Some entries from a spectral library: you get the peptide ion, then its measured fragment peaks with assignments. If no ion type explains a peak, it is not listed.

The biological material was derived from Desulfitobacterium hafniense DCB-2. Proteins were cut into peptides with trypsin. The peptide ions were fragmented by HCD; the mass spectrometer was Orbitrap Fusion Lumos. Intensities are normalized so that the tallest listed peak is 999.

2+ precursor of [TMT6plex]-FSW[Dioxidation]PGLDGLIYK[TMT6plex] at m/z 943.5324
'230.171','999' cleaved tag
'349.245','211' a(1)
'376.277','464' y(1)
'377.240','347' b(1)
'383.195','196' PGLD internal
'464.272','306' b(2)
'539.342','580' y(2)
'654.346','254' a(3)
'682.344','329' b(3)
'822.532','524' y(5)
'937.560','175' y(6)
'1064.530','357' b(7)
'1121.552','245' b(8)
'1204.719','376' y(9)
'1234.632','211' b(9)
Estimated confidence: highly likely, 90%

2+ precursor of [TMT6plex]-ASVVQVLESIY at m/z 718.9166
'101.071','39' immonium Q
'136.076','24' immonium Y
'173.129','98' SI-CO internal
'182.081','30' y(1)
'183.113','12' SI-H2O internal
'185.165','37' VL-CO internal
'199.072','29' ES-H2O internal
'200.140','12' VQ-CO internal
'201.124','14' SI internal
'213.160','32' VL internal
'215.139','19' LE-CO internal
'217.083','14' ES internal
'228.135','59' VQ internal
'230.171','25' cleaved tag
'243.134','50' LE internal
'295.166','27' y(2)
'301.208','32' b(1)
'312.156','109' LES-H2O internal
'330.167','19' LES internal
'388.241','96' b(2)
'459.314','71' a(3)
'469.299','12' b(3)-H2O
'487.309','406' b(3)
'558.383','26' a(4)
'586.378','467' b(4)
'686.442','70' a(5)
'714.437','999' b(5)
'785.511','66' a(6)
'796.481','13' b(6)-NH3
'813.506','490' b(6)
'926.591','88' b(7)
'1055.634','40' b(8)
'1124.654','123' b(9)-H2O
'1142.664','11' b(9)
Estimated confidence: almost certain, 99%

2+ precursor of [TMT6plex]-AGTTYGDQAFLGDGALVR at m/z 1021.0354
'120.081','117' immonium F
'136.076','73' immonium Y
'158.093','75' y(1)-NH3
'175.119','404' y(1)
'230.171','776' cleaved tag
'242.150','97' GAL internal
'244.093','64' DQ internal
'257.161','109' y(2)-NH3
'273.213','216' a(1)
'274.188','62' y(2)
'301.115','66' GDQ internal
'301.208','386' b(1)
'330.234','63' a(2)
'358.230','196' b(2)
'431.283','73' a(3)
'459.278','155' b(3)
'515.331','999' y(5)
'560.326','158' b(4)
'687.379','59' y(7)
'695.393','54' a(5)
'723.390','117' b(5)
'780.409','57' b(6)
'800.465','62' y(8)
'895.437','325' b(7)
'947.531','78' y(9)
'995.500','61' a(8)
'1023.495','141' b(8)
'1094.533','185' b(9)
'1129.601','82' y(11)-NH3
'1146.627','266' y(11)
'1241.600','117' b(10)
'1318.678','94' y(13)
'1481.745','66' y(14)
Estimated confidence: almost certain, 99%

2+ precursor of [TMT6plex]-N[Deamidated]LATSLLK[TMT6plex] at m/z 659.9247
'183.113','24' SL-H2O internal
'201.124','24' SL internal
'230.171','640' cleaved tag
'345.199','999' b(1)
'376.277','400' y(1)
'458.283','131' b(2)
'489.362','159' y(2)
'501.323','25' a(3)
'529.320','93' b(3)
'602.376','21' a(4)
'602.447','83' y(3)
'612.358','32' b(4)-H2O
'630.368','50' b(4)
'689.478','89' y(4)
'699.390','37' b(5)-H2O
'717.401','101' b(5)
'790.527','85' y(5)
'802.490','84' a(6)
'830.485','120' b(6)
'861.564','105' y(6)
'915.577','28' a(7)
'943.569','95' b(7)
'974.648','561' y(7)
Estimated confidence: almost certain, 99%